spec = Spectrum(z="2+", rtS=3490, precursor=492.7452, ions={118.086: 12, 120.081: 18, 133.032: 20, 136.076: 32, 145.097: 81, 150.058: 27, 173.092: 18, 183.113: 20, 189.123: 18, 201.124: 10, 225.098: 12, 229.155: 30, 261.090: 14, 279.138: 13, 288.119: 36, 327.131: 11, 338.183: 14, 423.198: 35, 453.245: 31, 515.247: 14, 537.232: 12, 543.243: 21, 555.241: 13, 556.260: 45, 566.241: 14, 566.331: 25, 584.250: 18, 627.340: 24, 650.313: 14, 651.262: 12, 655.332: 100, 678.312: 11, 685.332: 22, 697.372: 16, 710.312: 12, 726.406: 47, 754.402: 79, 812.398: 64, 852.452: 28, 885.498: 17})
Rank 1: TADMISHPL
Reliability: 0.99
Not ruled out: none
Modifications: none
Elemental formula: C42H69N11O14S
Matched intensity: 30%
Bond coverage: 5 of 8
Source protein: Cdc42 effector protein 1 (CDC42EP1, Q00587)
Observed mass: 983.476 Da
Fragment annotation: 145.097 a2; 173.092 b2; 229.155 y2; 288.119 b3; 338.183 internal ISH; 453.245 y4; 566.331 y5; 697.372 y6; 812.398 y7

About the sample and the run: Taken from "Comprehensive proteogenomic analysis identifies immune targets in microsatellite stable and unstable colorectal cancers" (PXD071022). The sample is from Homo sapiens. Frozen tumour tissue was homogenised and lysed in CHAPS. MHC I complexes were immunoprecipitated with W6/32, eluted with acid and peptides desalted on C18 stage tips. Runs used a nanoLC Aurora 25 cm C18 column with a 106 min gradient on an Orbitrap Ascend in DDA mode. Sample details: material: primary tumor tissue (rectum); clinical group: rectum adenocarcinoma; extract: HLA class I peptides (W6/32 immunoprecipitation). Which protease was used? None; the peptides were measured undigested. The experiment used Orbitrap Ascend as its mass spectrometer.